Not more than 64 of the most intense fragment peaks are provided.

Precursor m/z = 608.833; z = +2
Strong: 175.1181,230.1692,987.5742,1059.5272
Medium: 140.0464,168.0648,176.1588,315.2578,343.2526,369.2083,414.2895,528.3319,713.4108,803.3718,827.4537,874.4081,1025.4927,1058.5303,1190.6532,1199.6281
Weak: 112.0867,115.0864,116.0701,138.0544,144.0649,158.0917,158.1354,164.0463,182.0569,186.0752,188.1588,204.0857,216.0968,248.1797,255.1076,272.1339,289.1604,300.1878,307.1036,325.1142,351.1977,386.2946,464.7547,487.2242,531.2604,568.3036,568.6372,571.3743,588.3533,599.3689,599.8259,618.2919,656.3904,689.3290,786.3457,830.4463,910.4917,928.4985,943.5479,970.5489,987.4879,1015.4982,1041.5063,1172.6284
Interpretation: [TMT6plex]-LANAGGNTNR
Reliability: 0.99
Cleavages seen: 9 of 9
Observed mass: 1215.651 Da
Marked peaks: {"y1": 175.1181, "y2": 289.1604, "y6": 618.2919, "y7": 689.3290, "y8": 803.3718, "y9": 874.4081, "b1": 343.2526, "b2": 414.2895, "b3": 528.3319, "b4": 599.3689, "b5": 656.3904, "b6": 713.4108, "b7": 827.4537, "b8": 928.4985, "y1-NH3": 158.0917, "y2-NH3": 272.1339, "y4-NH3": 487.2242, "y8-NH3": 786.3457, "b8-H2O": 910.4917, "a1": 315.2578, "a2": 386.2946, "a4": 571.3743, "p-H2O^2": 599.8259, "immonium R-NH3": 112.0867, "cleaved tag": 230.1692}

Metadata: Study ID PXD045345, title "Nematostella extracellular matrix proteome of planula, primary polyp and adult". Sample species: Nematostella vectensis. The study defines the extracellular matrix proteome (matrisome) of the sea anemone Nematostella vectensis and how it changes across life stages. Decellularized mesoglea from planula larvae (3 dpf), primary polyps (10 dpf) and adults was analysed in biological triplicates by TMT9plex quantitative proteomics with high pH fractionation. Protease used: trypsin. Data acquired on Q Exactive.